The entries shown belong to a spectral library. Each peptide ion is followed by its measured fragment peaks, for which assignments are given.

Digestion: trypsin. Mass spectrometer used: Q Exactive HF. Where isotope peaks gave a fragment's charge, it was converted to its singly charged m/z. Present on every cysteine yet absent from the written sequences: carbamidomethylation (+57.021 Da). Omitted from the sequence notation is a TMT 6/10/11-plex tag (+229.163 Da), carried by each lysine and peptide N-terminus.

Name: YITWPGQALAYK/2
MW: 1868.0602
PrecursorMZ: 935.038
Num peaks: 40
172.108 4
176.160 4
186.153 5
188.160 6
212.686 29
212.692 5
230.170 100 cleaved tag
248.181 12
273.212 4
283.140 10 internal PGQ
301.207 11
354.177 6 internal PGQA
365.238 16 a1
376.276 31 y1
390.201 5
393.233 52 b1
414.291 7
467.261 3 internal PGQAL
478.322 13 a2
504.243 4
506.318 25 b2
528.334 17
538.298 4 internal PGQALA
539.339 17 y2
563.338 6
575.281 4
579.370 3 a3
589.354 13 b3-H2O
607.365 33 b3
610.375 15 y3
632.329 4
641.418 7
723.460 9 y4
755.461 6
765.450 9 a4
775.434 4 b4-H2O
793.444 10 b4
794.496 5 y5
836.390 5
1076.629 18 y8
Confidence: 99%